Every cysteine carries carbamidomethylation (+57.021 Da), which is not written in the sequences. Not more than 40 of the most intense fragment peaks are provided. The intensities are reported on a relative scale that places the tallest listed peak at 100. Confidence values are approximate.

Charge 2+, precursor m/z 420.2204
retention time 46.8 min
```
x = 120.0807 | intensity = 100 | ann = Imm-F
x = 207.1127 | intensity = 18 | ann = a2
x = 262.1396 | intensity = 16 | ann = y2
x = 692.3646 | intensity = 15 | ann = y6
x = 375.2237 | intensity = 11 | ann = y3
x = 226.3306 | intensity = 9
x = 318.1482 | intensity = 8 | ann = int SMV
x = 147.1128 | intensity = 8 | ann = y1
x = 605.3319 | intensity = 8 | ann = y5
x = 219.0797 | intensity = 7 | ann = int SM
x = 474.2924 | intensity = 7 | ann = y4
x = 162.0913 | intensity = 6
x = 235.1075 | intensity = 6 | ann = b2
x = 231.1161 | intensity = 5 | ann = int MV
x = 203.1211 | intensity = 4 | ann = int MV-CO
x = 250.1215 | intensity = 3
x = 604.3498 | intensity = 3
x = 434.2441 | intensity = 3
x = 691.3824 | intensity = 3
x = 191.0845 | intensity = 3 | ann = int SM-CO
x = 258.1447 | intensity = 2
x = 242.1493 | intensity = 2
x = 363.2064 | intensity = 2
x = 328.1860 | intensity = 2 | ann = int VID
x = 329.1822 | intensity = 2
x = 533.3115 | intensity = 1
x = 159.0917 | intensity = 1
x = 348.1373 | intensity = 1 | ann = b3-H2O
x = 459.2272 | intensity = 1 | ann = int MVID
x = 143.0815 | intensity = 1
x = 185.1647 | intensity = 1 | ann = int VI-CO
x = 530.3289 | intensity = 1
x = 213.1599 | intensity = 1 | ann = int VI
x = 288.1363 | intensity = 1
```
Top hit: FSMVIDK [99%]
Modified residues: none
Calculated monoisotopic mass: 838.4259 Da
Share of listed intensity explained: 85%
Backbone bonds with an ion: 6 of 6
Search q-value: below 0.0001
Neutral mass: 838.426 Da

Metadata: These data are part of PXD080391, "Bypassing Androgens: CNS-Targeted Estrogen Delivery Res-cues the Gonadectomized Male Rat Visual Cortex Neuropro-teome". Organism: Rattus norvegicus. Recorded for this sample: strain: Brown Norway; material: visual cortex; treatment: orchiectomy. The protease used was trypsin. The instrument in this experiment was Orbitrap Exploris 480.